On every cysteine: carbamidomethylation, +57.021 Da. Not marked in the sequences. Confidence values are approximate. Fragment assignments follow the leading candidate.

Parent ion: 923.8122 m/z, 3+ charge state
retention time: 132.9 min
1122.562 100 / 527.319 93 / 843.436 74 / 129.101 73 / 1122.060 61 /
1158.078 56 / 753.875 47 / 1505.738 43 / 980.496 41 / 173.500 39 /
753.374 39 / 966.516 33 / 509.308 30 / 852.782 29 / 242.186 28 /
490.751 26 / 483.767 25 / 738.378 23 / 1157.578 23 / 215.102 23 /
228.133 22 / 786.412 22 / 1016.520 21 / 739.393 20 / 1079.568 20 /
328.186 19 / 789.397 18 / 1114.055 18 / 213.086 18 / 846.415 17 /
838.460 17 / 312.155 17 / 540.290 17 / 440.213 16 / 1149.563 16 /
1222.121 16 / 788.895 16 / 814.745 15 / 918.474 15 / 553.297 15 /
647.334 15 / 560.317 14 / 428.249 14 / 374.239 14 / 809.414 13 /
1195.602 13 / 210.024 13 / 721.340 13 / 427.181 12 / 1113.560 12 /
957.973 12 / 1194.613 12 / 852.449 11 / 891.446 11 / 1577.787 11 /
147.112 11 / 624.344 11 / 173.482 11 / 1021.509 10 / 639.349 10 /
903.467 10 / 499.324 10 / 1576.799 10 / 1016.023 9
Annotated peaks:
* 147.112 = y1
* 374.239 = y3
* 560.317 = y4
* 786.412 = y6
* 843.436 = y7
* 980.496 = y8
* 490.751 = y8 2+
* 1079.568 = y9
* 540.290 = y9 2+
* 1194.613 = y10
* 647.334 = y11 2+
* 1505.738 = y13
* 753.374 = y13 2+
* 1576.799 = y14
* 788.895 = y14 2+
* 1016.023 = y18 2+
* 1122.060 = y20 2+
* 1157.578 = y21 2+
* 852.449 = y23 3+
* 215.102 = b2
* 328.186 = b3
* 527.319 = b5
* 739.393 = b7
* 838.460 = b8
* 966.516 = b9
* 483.767 = b9 2+
* 129.101 = y1-H2O
* 242.186 = y2-H2O
* 957.973 = y17-NH3 2+
* 1113.560 = y20-NH3 2+
* 509.308 = b5-H2O
* 624.344 = b12-NH3 2+
* 499.324 = a5
* 213.086 = internal PD
* 228.133 = internal VQ
* 312.155 = internal PDV
* 427.181 = internal PDVD
* 428.249 = internal DIKA
* 440.213 = internal PDVQ
* 553.297 = internal PDVQL
* 753.875 = y13 2+ M+1
* 789.397 = y14 2+ M+1
* 852.782 = y23 3+ M+1
* 1016.520 = y18 2+ M+1
* 1114.055 = y20-NH3 2+ M+1
* 1122.562 = y20 2+ M+1
* 1158.078 = y21 2+ M+1
Peptide candidates:
  VDIKAPDVQLNAPDVDVHGPEWNLK | almost certain
Modified residues: none | Formula: C124H193N33O39 | Error: +0.5 ppm | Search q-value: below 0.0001 | From protein: AHNAK nucleoprotein (Ahnak, E9Q616) | Location: 3177-3201 | Taxon: Mus musculus | Residues whose order the peaks leave open: V1-D2, P6-D7, L10-N11, P13-D14, P20-E21, N23-L24

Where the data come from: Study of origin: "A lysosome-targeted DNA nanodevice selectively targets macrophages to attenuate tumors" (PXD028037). Species of origin: Mus musculus. The study asks why tumor-associated macrophages cross-present antigens poorly, linking this to hyperactive lysosomal cysteine protease activity, and tests a lysosome-targeted DNA nanodevice (E64-DNA) that inhibits these proteases in mouse tumor models. Proteomics compared whole-cell lysates of M1 and M2 bone marrow-derived macrophages and sorted M1-like and M2-like tumor-associated macrophages. The protease used was trypsin. MS/MS on Orbitrap Fusion Lumos, fragmentation by HCD.